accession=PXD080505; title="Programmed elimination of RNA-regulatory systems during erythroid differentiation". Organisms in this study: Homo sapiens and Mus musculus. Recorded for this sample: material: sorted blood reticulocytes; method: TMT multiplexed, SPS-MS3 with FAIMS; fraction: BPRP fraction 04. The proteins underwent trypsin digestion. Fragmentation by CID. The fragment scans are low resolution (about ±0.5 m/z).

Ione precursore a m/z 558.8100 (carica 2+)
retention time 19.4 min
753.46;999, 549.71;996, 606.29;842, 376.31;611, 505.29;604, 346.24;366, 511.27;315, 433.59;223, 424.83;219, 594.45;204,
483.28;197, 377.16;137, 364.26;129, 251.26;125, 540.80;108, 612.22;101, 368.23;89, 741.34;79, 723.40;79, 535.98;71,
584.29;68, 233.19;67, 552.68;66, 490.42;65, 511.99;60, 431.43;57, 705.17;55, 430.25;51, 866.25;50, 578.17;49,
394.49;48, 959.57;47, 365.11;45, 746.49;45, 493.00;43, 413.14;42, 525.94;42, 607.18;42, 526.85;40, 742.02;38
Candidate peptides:
  YSIFTEK[+229.1629] (confidence 99%)
Chemical formula: C50[13C]4H82N9[15N]O15
Precursor mass error: -1.0 ppm
Share of listed intensity explained: 87%
Bonds covered: 5 of 6
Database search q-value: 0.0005
Precursor neutral mass: 1115.605 Da
Peak labels: 376.31 -> y1, 505.29 -> y2, 606.29 -> y3, 753.46 -> y4, 433.59 -> y5^2, 251.26 -> b2, 364.26 -> b3, 511.27 -> b4, 612.22 -> b5, 741.34 -> b6, 368.23 -> y4-H2O^2, 424.83 -> y5-H2O^2, 233.19 -> b2-H2O, 346.24 -> b3-H2O, 594.45 -> b5-H2O, 723.40 -> b6-H2O, 483.28 -> a4, 584.29 -> a5, 549.71 -> parent-H2O^2, 365.11 -> b3 M+1, 377.16 -> y1 M+1, 607.18 -> y3 M+1